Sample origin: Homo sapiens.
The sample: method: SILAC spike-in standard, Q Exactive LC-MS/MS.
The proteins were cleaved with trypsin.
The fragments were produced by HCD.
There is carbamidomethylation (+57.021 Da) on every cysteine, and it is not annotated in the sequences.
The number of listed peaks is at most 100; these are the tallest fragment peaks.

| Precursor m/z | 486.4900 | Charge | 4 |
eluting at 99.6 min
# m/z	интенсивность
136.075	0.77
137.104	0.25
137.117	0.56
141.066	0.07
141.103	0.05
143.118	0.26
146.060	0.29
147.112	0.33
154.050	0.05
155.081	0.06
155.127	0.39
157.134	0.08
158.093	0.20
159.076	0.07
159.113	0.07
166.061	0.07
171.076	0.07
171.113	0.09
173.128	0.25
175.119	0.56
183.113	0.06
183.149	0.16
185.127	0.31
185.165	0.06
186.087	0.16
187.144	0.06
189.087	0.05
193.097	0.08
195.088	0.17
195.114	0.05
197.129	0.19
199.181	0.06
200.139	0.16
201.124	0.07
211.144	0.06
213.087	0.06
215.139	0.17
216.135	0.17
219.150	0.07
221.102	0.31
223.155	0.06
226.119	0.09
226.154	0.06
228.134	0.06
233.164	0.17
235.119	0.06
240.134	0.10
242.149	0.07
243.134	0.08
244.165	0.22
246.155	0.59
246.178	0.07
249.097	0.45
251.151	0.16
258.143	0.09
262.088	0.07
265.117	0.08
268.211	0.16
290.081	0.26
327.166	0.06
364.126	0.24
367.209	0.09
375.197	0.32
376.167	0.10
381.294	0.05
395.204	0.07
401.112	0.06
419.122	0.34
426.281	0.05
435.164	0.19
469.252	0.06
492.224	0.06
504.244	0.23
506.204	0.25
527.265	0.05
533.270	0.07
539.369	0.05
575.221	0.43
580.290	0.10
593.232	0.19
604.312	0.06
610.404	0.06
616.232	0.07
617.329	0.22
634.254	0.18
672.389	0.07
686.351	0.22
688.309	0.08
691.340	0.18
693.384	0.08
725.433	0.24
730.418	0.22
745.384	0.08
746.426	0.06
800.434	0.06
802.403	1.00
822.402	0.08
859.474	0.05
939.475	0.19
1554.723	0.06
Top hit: SKCEELSGLHGQLQ(deam)EAR
Assignment confidence: very high, 99%
Also possible: none in contention
Mods: deamidation on Q14; Elemental formula: C79H131N25O30S; Monoisotopic mass: 1941.9214 Da; Error: +4.9 ppm; Share of listed intensity explained: 28%; From protein: Ribosome-binding protein 1 (RRBP1, Q9P2E9); Protein's organism: Homo sapiens; Precursor neutral mass: 1941.931 Da; Order not shown by the fragments: S1-K2, L6-L9
Peak assignments: 802.403 y_7, 246.155 y_2, 175.119 y_1, 419.122 int. CEE, 375.197 y_3, 504.244 y_4, 617.329 y_5, 158.093 y_1-17, 939.475 y_8, 634.254 b_5, 216.135 b_2, 376.167 b_3, 240.134 int. LSG-18, 258.143 int. LSG, 745.384 y_6, 395.204 int. SGLH, 616.232 b_5-18, 401.112 int. CEE-18